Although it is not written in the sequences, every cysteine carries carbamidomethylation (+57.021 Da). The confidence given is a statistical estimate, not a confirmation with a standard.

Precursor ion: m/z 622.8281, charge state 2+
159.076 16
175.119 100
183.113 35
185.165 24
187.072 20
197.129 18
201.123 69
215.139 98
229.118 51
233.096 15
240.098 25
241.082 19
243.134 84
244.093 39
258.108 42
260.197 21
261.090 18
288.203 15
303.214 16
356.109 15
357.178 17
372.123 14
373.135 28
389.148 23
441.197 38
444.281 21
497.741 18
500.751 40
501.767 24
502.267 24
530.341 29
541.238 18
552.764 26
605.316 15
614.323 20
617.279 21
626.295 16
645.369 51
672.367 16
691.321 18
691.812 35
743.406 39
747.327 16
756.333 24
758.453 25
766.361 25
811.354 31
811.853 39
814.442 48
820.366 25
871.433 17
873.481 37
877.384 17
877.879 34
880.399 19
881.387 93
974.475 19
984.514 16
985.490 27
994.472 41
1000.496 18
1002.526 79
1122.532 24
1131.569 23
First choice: LEEN(deam)IDNIKR
Posterior probability: 0.99
Modifications: deamidation on N4
Formula: C52H89N15O20
Protein match: DNA repair protein RAD50 (RAD50, Q92878)
Location: 1060-1069
Observed mass: 1243.642 Da
Order taken from the database: N7-I8
Interpreted peaks:
* 175.12 = y1
* 215.14 = a2
* 243.13 = b2
* 303.21 = y2
* 501.77 = y8++
* 502.27 = y8++ isotope
* 530.34 = y4
* 645.37 = y5
* 758.45 = y6
* 811.35 = b7-H2O
* 873.48 = y7
* 984.51 = y8-H2O
* 985.49 = y8-NH3
* 1002.53 = y8
* 1131.57 = y9

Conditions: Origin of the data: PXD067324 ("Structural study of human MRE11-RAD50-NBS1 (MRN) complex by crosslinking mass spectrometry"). The biological source of the sample is Homo sapiens. Crosslinking mass spectrometry of purified recombinant human MRE11-RAD50-NBS1 (MRN) complex bound to DNA in the presence of ATM, to support cryo-EM structural models of DNA end sensing. One crosslinked gel sample was injected twice with two stepped collision energy settings. The sample: material: purified recombinant MRN complex with ATM and DNA; strain: Expi293F (expression host); treatment: BS3 crosslinking with 80 bp dsDNA, ATP and ATM; extract: in-gel trypsin digest. The protein sample was treated with trypsin for digestion. MS instrument: Orbitrap Exploris 480. Multiply charged fragments may be listed at their singly charged m/z, since the data were charge-deconvoluted.